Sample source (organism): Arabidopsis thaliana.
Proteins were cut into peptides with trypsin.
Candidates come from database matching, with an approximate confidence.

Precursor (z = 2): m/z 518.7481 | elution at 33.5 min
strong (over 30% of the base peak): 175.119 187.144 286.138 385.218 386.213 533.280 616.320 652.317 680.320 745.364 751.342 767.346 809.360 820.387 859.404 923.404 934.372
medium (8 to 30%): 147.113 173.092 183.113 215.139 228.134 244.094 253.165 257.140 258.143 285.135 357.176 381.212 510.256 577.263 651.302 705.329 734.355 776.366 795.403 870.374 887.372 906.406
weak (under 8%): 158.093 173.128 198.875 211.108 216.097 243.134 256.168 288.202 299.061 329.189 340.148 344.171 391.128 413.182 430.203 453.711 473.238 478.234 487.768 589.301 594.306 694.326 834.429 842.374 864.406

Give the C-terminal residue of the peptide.
Glycine, i.e. G.

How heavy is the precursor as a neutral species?
The calculation (m/z − 1.00728) × 2 returns 1035.482 Da.

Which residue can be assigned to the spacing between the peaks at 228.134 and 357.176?
The residue matching the gap of 129.042 is glutamate (E), residue mass 129.043.

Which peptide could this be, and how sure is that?
INEM(+15.99)FGRPG
Confidence: secure, 99%
Could also be: -

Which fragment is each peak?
[(173.092, "y2"), (329.189, "y3"), (386.213, "y4"), (533.280, "y5"), (680.320, "y6"), (809.360, "y7"), (923.404, "y8"), (228.134, "b2"), (357.176, "b3"), (864.406, "b7"), (616.320, "y6-CH4SO"), (745.364, "y7-CH4SO"), (859.404, "y8-CH4SO"), (211.108, "b2-NH3"), (340.148, "b3-NH3"), (391.128, "internal-NEM(+15.99)")]

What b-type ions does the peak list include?
b2, b3 and b7.

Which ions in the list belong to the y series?
y2, y3, y4, y5, y6, y7 and y8.

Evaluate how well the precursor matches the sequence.
The error is +0.8 ppm relative to the theoretical m/z of 518.7477.